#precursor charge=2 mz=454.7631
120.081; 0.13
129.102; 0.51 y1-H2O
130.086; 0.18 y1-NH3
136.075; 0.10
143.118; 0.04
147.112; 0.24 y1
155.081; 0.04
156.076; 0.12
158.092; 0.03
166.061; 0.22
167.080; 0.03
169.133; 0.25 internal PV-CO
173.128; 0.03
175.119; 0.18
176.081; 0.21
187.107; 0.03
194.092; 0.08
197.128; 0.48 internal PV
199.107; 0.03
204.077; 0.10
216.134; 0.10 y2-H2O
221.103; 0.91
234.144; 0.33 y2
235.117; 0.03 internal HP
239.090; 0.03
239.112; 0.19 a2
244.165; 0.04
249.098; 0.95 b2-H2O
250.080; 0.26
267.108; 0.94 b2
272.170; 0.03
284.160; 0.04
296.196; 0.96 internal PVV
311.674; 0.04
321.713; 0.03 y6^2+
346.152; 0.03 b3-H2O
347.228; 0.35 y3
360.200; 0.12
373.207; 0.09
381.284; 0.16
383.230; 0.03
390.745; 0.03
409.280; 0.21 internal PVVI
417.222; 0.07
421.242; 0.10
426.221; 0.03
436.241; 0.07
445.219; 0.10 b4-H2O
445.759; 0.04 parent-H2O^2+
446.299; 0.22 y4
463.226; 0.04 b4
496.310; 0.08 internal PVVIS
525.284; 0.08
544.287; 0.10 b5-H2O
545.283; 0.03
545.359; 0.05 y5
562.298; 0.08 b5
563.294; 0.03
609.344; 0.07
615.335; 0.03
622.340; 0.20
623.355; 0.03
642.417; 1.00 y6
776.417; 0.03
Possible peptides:
#1 EHPVVISK (99%)
Elemental formula: C41H69N11O12
Calculated mass: 907.5127 Da
Intensity explained: 66%
Bond coverage: 6 of 7
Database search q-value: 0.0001
Protein's organism: Homo sapiens
Measured neutral mass: 907.512 Da
Further peaks fit a co-eluting peptide: MGPPVGGHR/2 at m/z 454.23, with 175.119 = y1; 426.221 = y4; 525.284 = y5; 622.340 = y6; 776.417 = y8

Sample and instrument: The sample is from Homo sapiens. Digestion protease: trypsin. The instrument in this experiment was LTQ Orbitrap Elite; ions were fragmented by HCD.